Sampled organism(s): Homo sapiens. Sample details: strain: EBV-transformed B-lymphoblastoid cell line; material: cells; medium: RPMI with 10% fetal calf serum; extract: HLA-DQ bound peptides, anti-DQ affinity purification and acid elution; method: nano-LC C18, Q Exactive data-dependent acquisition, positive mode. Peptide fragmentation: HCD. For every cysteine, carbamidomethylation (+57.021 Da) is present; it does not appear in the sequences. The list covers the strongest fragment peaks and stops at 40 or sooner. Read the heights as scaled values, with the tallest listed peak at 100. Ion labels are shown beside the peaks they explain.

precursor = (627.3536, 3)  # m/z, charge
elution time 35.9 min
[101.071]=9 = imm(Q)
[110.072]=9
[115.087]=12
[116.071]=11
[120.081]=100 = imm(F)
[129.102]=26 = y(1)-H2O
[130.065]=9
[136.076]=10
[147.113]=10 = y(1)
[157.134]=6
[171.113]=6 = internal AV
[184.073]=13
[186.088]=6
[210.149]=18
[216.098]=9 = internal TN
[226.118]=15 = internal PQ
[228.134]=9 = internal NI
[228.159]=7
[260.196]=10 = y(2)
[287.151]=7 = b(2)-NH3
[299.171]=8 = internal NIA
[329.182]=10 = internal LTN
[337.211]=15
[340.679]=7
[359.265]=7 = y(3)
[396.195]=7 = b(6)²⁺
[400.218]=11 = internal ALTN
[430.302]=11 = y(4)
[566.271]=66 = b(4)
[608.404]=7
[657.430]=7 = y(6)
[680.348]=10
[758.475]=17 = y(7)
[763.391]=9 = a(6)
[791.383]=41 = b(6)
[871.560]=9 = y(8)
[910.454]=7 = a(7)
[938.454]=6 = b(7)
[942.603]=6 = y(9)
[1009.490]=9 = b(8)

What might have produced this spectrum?
FRFDPQFALTNIAVLK
Match confidence: 0.99